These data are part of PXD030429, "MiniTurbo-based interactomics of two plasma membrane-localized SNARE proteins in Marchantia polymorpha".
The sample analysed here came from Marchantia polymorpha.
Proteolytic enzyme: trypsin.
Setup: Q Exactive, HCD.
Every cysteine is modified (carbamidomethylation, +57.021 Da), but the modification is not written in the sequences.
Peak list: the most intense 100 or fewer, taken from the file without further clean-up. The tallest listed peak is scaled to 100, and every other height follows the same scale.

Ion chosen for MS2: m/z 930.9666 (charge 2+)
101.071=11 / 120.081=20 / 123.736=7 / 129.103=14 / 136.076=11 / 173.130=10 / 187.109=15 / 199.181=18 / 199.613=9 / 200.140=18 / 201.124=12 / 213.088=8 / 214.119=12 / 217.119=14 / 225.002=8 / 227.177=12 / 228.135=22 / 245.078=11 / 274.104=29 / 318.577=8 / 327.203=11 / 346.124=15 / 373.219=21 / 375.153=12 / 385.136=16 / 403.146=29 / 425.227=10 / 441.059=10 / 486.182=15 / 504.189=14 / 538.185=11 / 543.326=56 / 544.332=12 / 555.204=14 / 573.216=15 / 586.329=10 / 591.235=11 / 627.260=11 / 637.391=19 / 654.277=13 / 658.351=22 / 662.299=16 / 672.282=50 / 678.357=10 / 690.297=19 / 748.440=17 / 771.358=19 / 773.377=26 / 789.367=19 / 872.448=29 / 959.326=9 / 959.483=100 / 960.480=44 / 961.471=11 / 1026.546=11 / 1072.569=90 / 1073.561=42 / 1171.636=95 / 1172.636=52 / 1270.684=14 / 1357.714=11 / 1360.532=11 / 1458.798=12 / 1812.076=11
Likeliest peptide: TGDETSVVISVDDGIRPT, very strong
Mods: none
Elemental formula: C77H129N21O32
Theoretical neutral mass: 1859.9113 Da
Error: +4.0 ppm
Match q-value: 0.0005
Protein: acetyl-CoA C-acyltransferase (AXG93_4085s1170, A0A176WKD8)
Protein positions: 314-331
Species: Marchantia polymorpha
Observed mass: 1859.919 Da
Residues whose order the peaks leave open: T1-D3, G14-I15, P17-T18
Fragment matches: 959.483 y9, 1171.636 y11, 1072.569 y10, 543.326 y5, 1172.636 y11 13C, 672.282 b7-H2O, 960.480 y9 13C, 403.146 b4, 274.104 b3, 872.448 y8, 773.377 y7, 658.351 y6, 373.219 y3, 690.297 b7, 789.367 b8, 771.358 b8-H2O, 662.299 a7, 385.136 b4-H2O, 187.109 int SV, 346.124 int DET, 486.182 b5-H2O, 573.216 b6-H2O, 217.119 y2, 1270.684 y12, 504.189 b5, 1458.798 y14, 201.124 int IS, 375.153 a4, 544.332 y5 13C, 1357.714 y13, 245.078 int DE, 591.235 b6, 173.130 int IS-CO, 586.329 y11 2+